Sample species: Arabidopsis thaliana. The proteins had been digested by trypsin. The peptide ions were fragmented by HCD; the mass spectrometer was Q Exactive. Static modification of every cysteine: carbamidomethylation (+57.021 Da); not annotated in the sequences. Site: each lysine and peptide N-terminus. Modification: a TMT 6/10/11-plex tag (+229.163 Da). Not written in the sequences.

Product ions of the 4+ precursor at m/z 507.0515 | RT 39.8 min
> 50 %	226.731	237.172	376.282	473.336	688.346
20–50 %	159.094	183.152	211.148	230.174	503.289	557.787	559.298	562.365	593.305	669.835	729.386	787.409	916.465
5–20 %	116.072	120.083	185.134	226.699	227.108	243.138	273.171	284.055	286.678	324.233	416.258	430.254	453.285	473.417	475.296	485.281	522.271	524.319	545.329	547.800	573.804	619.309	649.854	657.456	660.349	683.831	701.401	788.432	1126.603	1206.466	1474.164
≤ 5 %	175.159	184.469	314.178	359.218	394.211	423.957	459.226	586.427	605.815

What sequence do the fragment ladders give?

With a charge of 4+, the precursor at m/z 507.0515 amounts to 2024.177 Da as a neutral molecule.

y ions in order from the C-terminus, measured from water plus a proton (19.018):
y1 376.282: +357.264 = K(+229.16)
y2 473.336: +97.054 = P
y3 586.427: +113.091 = L/I
y4 657.456: +71.029 = A
End of the y ladder to MH+: 1367.73 = a stretch of undetermined residues

From a start of one proton (1.007), the b ions read from the N-terminal end:
b1 359.218: +358.211 = E with the terminal +229.16
b2 430.254: +71.036 = A
b3 559.298: +129.044 = E
b4 688.346: +129.048 = E
b5 787.409: +99.063 = V
b6 916.465: +129.056 = E
b8 1126.603: +210.138 = perhaps L/I + P (order unknown)

Across the two ladders, b 1126.603 to the complement of y 657.456: 242.13 = perhaps E + L/I (order unknown)

Partial sequence: EAEEVE<210.138><242.13>ALPK. L stands for leucine or isoleucine, which have the same mass.

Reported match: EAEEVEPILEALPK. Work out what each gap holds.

PI weighs 210.137, for the gap of 210.138.
LE weighs 242.127, for the gap of 242.13.
Peptide mass: 2024.145 Da (calculated).

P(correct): 99%
Identified fragments:
| m/z | ion |
|---|---|
| 376.282 | y1 |
| 473.336 | y2 |
| 237.172 | y2^2+ |
| 586.427 | y3 |
| 657.456 | y4 |
| 359.218 | b1 |
| 430.254 | b2 |
| 559.298 | b3 |
| 688.346 | b4 |
| 787.409 | b5 |
| 916.465 | b6 |
| 1126.603 | b8 |
| 660.349 | a4 |
| 183.152 | internal PI-CO |
| 185.134 | internal AL |
| 211.148 | internal PI |
| 227.108 | internal EP |
| 243.138 | internal LE |
| 314.178 | internal LEA |
| 324.233 | internal PIL |
| 453.285 | internal EPIL |
| 524.319 | internal PILEA |
| 230.174 | intact tag |